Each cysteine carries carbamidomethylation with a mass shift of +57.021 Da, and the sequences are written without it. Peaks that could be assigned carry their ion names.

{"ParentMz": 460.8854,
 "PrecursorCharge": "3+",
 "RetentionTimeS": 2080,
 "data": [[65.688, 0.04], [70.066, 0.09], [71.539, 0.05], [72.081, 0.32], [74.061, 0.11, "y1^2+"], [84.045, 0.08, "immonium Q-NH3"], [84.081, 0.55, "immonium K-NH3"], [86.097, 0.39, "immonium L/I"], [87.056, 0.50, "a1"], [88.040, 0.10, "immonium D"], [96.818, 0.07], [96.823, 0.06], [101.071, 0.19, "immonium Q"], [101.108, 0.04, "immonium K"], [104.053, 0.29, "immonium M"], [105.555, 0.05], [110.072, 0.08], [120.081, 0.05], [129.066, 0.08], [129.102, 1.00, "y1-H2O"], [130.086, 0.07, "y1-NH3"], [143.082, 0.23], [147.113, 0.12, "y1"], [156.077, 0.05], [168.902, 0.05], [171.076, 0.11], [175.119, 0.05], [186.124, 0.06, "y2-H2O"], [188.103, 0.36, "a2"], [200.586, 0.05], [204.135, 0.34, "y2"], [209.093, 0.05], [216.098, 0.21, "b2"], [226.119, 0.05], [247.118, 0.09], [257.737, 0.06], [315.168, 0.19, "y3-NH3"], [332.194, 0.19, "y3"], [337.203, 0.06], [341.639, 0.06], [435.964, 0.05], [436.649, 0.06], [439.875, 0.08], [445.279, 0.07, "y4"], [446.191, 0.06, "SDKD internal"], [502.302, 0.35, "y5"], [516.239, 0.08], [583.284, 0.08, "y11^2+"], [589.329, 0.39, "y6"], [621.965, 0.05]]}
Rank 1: NTSDKDMSGLQGK
Certainty: 99%
Mods: none
Monoisotopic mass: 1379.6351 Da
Explained intensity: 73%
Source protein: TraT complement resistance protein (traT, P13979)
Residues: 60-72
Precursor neutral mass: 1379.634 Da
Stretches of unproven order: N1-T2, S3-M7

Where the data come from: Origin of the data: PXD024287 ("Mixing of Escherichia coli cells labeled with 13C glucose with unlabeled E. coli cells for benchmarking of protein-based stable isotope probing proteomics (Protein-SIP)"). The sample is from Escherichia coli. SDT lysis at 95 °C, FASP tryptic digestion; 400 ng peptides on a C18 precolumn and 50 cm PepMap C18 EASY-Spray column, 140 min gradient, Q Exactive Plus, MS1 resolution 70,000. Cleavage enzyme: trypsin. Spectra from Q Exactive Plus, fragmentation method HCD.